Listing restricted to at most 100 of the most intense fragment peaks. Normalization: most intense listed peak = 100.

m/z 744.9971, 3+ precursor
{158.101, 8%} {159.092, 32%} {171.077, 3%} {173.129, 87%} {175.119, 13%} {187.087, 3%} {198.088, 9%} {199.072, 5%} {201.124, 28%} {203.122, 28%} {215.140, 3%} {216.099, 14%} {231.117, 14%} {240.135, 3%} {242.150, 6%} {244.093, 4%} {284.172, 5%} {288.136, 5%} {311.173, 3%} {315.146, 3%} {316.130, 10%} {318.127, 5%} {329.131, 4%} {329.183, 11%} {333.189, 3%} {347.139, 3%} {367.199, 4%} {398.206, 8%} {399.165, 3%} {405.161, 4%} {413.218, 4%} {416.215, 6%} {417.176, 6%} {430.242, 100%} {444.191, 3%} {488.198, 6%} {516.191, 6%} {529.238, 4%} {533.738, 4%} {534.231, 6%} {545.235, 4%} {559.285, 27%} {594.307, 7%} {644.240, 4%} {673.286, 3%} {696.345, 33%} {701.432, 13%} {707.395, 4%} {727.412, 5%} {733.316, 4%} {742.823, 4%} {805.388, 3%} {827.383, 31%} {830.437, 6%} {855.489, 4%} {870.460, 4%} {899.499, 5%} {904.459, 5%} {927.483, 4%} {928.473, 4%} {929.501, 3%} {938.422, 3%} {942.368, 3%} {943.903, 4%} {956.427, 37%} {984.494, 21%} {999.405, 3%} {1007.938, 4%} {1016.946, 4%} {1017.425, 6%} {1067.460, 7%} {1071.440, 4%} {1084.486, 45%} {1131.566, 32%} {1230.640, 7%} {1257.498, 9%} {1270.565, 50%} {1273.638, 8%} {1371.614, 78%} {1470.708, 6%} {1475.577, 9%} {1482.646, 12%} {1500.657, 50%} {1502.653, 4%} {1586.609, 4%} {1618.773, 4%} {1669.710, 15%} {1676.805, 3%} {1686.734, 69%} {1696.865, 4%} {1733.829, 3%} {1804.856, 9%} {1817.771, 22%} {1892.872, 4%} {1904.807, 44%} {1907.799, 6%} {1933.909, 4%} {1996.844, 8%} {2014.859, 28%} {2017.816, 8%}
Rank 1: SLQSMWETWQEMHEPGTR
Estimated probability: 0.99
Monoisotopic mass: 2231.9728 Da; Mass error: -1.5 ppm; Bond coverage: 15 of 17
Peak annotations: 159.092 [imm W]; 173.129 [a2]; 175.119 [y1]; 198.088 [QS-H2O internal]; 201.124 [b2]; 216.099 [QS internal]; 242.150 [LQ internal]; 288.136 [TW internal]; 311.173 [b3-H2O]; 315.146 [WQ internal]; 316.130 [WE internal]; 318.127 [MW internal]; 329.131 [QSM-H2O internal]; 329.183 [b3]; 333.189 [y3]; 347.139 [QSM internal]; 398.206 [b4-H2O]; 399.165 [WET-H2O internal]; 405.161 [SMW internal]; 413.218 [y4-NH3]; 416.215 [b4]; 417.176 [WET internal]; 430.242 [y4]; 444.191 [WQE internal]; 533.738 [y9-H2O++]; 534.231 [y9-NH3++]; 545.235 [ETWQ internal]; 559.285 [y5]; 696.345 [y6]; 827.383 [y7]; 938.422 [y8-H2O]; 943.903 [y15-H2O++]; 956.427 [y8]; 1007.938 [y16-H2O++]; 1016.946 [y16++]; 1067.460 [y9-NH3]; 1084.486 [y9]; 1270.565 [y10]; 1371.614 [y11]; 1482.646 [y12-H2O]; 1500.657 [y12]; 1669.710 [y13-NH3]; 1686.734 [y13]; 1817.771 [y14]; 1904.807 [y15]; 2014.859 [y16-H2O]

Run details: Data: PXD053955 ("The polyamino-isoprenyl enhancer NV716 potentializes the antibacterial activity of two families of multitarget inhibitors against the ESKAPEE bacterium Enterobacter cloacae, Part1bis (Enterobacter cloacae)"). Material from Enterobacter cloacae was analysed. Cells treated overnight with probe plus NV716 were bead-lysed, clicked to desthiobiotin-PEG3-azide and enriched on streptavidin. Proteins ran briefly into a NuPAGE gel and were trypsin digested. LC-MS/MS ran on a Q Exactive Plus with HCD, label-free quantification. Recorded for this sample: strain: ATCC 23355; material: cell lysate; extract: streptavidin enrichment of click-labelled proteins. enzyme=trypsin. The data come from Q Exactive Plus. Peaks come from MaxQuant's processed lists, in which most multiply charged fragments are given as 1+.